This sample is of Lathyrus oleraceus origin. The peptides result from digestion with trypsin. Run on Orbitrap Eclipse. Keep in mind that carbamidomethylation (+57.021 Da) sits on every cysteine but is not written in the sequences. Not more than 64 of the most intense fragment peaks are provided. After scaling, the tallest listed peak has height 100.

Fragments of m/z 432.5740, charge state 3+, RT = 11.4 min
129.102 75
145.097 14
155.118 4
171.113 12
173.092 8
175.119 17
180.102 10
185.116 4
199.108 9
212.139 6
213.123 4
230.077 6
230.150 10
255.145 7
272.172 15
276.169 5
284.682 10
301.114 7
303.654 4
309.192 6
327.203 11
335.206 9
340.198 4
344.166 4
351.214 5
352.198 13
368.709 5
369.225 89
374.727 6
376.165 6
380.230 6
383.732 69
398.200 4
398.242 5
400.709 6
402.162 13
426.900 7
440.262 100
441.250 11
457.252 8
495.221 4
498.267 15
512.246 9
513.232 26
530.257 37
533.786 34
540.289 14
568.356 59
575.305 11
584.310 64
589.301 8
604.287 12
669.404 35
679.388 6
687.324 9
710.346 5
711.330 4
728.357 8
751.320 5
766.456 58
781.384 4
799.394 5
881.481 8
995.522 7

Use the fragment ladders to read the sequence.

A precursor at m/z 432.5740 with charge 3+ means a neutral mass of 1294.700 Da.

Reading the y ions from the C-terminus, with water plus a proton (19.018) as the start:
y1 175.119: +156.101 = R
y2 272.172: +97.053 = P
y3 369.225: +97.053 = P
y4 440.262: +71.037 = A
y5 568.356: +128.094 = K
y6 669.404: +101.048 = T
y7 766.456: +97.052 = P
y8 881.481: +115.025 = D
y9 995.522: +114.041 = N
Spacing between the final y ion and MH+: 300.19 = residues not identified by this step

b-ion ladder, read starting at the N-terminus, from a single proton (1.007):
b2 230.150: +229.143 = possibly K + T (order not shown)
b ion 530.257: +300.107 = possibly H + Y, or N + W (order not shown)
b ion 728.357: +198.100 = possibly P + T (order not shown)

Across the two ladders, b 230.150 to the complement of y 995.522: 71.04 = A

So far the sequence reads (229.143 Da)ANDPTKAPPR, with masses in place of the unread parts.

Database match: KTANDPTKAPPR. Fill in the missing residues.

229.143 = KT (calculated 229.143)
Its calculated mass is 1294.699 Da, and the precursor gives 1294.700.

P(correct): 0.99
Peak assignments: 175.119 y1+, 272.172 y2+, 369.225 y3+, 185.116 y3++, 440.262 y4+, 568.356 y5+, 284.682 y5++, 669.404 y6+, 335.206 y6++, 766.456 y7+, 383.732 y7++, 881.481 y8+, 441.250 y8++, 995.522 y9+, 498.267 y9++, 533.786 y10++, 584.310 y11++, 230.150 b2+, 530.257 b5+, 728.357 b7+, 255.145 y2-NH3+, 351.214 y3-H2O+, 352.198 y3-NH3+, 276.169 y5-NH3++, 374.727 y7-H2O++, 575.305 y11-H2O++, 212.139 b2-H2O+, 213.123 b2-NH3+, 398.200 b4-NH3+, 512.246 b5-H2O+, 513.232 b5-NH3+, 710.346 b7-H2O+, 711.330 b7-NH3+, 426.900 precursor-NH3+++, 145.097 internal-TA-CO, 171.113 internal-PT-CO, 173.092 internal-TA, 199.108 internal-PT, 230.077 internal-ND, 301.114 internal-AND, 309.192 internal-PTK-H2O, 327.203 internal-PTK, 398.242 internal-PTKA, 402.162 internal-TAND